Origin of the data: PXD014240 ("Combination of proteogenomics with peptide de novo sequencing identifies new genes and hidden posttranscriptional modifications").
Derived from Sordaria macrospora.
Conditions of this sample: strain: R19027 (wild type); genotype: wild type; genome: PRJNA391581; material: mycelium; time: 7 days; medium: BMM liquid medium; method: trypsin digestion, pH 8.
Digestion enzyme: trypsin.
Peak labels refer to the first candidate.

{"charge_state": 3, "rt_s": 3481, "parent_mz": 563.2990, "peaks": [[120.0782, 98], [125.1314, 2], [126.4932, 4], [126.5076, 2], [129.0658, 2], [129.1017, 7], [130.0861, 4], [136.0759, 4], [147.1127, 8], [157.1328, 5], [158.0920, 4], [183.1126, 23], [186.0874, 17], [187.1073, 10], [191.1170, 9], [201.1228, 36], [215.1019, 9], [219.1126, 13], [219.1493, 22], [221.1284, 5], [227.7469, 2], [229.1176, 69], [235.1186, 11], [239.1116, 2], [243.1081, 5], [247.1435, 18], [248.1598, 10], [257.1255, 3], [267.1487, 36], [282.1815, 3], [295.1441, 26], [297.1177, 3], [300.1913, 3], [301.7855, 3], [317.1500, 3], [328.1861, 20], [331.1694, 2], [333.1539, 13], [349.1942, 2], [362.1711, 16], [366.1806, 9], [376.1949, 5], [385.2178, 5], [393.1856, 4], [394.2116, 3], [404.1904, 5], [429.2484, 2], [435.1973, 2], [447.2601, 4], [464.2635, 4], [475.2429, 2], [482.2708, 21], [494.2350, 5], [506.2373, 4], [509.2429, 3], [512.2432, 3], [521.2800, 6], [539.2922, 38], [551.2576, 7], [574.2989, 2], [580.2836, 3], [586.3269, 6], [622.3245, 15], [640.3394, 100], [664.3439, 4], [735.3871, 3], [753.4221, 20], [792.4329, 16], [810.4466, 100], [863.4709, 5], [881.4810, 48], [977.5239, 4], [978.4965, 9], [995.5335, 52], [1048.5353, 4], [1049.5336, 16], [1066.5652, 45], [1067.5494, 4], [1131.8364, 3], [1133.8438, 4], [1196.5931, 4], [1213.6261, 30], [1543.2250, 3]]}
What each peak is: 147.1127 y1; 248.1598 y2; 385.2178 y3; 482.2708 y4; 539.2922 y5; 640.3394 y6; 753.4221 y7; 810.4466 y8; 881.4810 y9; 995.5335 y10; 1066.5652 y11; 1213.6261 y12; 229.1176 b2; 328.1861 b3; 622.3245 b5; 1048.5353 b10; 129.1017 y1-H2O; 130.0861 y1-NH3; 464.2635 y4-H2O; 521.2800 y5-H2O; 792.4329 y8-H2O; 863.4709 y9-H2O; 978.4965 y10-NH3; 1049.5336 y11-NH3; 1196.5931 y12-NH3; 201.1228 a2; 300.1913 a3; 129.0658 internal-AG; 158.0920 internal-AN-CO; 186.0874 internal-AN; 187.1073 internal-DV-CO; 191.1170 internal-FA-CO; 215.1019 internal-DV; 219.1126 internal-FA; 219.1493 internal-VF-CO; 235.1186 internal-PH; 239.1116 internal-HT; 243.1081 internal-NAG; 247.1435 internal-VF; 257.1255 internal-ANA; 267.1487 internal-FF-CO; 295.1441 internal-FF; 333.1539 internal-FAN; 362.1711 internal-DVF; 366.1806 internal-FFA; 393.1856 internal-TGPH; 394.2116 internal-VFF; 404.1904 internal-FANA; 120.0782 imm. F
Match: LDVFFANAGITGPHTK
How sure: 0.99
Chemical formula: C78H118N20O22
Precursor error: +1.3 ppm
Bond coverage: 14 of 15
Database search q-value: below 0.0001
From protein: Uncharacterized protein (SMACR_04100, A0A8S8ZIG9)
Taxon: Sordaria macrospora
Neutral mass: 1686.875 Da